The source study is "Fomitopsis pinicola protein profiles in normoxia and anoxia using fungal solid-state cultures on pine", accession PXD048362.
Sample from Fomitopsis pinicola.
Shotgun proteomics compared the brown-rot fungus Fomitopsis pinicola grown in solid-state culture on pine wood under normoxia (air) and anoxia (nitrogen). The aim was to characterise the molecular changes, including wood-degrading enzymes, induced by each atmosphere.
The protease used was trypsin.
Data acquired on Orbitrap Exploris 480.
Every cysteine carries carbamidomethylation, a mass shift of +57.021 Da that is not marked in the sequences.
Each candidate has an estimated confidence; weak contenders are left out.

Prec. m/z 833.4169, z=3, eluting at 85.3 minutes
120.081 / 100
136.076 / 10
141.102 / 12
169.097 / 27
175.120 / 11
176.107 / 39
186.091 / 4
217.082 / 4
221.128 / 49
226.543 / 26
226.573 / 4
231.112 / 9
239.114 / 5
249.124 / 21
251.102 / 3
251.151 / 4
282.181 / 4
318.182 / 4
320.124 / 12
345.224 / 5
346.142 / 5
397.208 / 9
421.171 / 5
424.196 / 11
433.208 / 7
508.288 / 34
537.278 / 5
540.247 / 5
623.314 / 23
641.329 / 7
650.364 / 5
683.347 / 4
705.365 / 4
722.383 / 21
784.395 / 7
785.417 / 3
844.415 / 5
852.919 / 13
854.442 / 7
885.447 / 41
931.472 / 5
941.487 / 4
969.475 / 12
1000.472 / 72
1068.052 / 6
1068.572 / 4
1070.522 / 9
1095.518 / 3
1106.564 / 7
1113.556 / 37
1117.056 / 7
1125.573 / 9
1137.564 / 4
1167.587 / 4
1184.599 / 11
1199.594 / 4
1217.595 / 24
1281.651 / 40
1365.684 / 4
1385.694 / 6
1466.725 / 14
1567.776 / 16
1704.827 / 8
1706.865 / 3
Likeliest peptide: FTDGFIIHTGQPAIDYVDYAVR [99%]
Formula: C116H168N28O34
Calculated monoisotopic mass: 2497.2278 Da
Precursor error: +0.4 ppm
Share of listed intensity explained: 82%
Backbone bonds with an ion: 17 of 21
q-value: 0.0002
Protein: 40S ribosomal protein S3 (FOMPIDRAFT_1021965, S8G1W2)
Observed mass: 2497.229 Da
Order not fixed by the main ion series: F1-T2, F5-I7, A20-V21
Fragment ions:
175.120  y1
345.224  y3
508.288  y4
623.314  y5
722.383  y6
885.447  y7
1000.472  y8
1113.556  y9
1184.599  y10
1281.651  y11
641.329  y11++
705.365  y12++
1466.725  y13
1567.776  y14
784.395  y14++
1704.827  y15
852.919  y15++
1068.052  y19++
1125.573  y20++
249.124  b2
421.171  b4
931.472  b8
1217.595  b11
1385.694  b13
844.415  y15-NH3++
1117.056  y20-NH3++
231.112  b2-H2O
346.142  b3-H2O
1199.594  b11-H2O
221.128  a2
141.102  internal PA-CO
169.097  internal PA
217.082  internal TD
239.114  internal HT
251.151  internal IH
282.181  internal PAI
318.182  internal GFI
320.124  internal DGF
397.208  internal PAID
424.196  internal HTGQ
433.208  internal DGFI
120.081  F immonium
136.076  Y immonium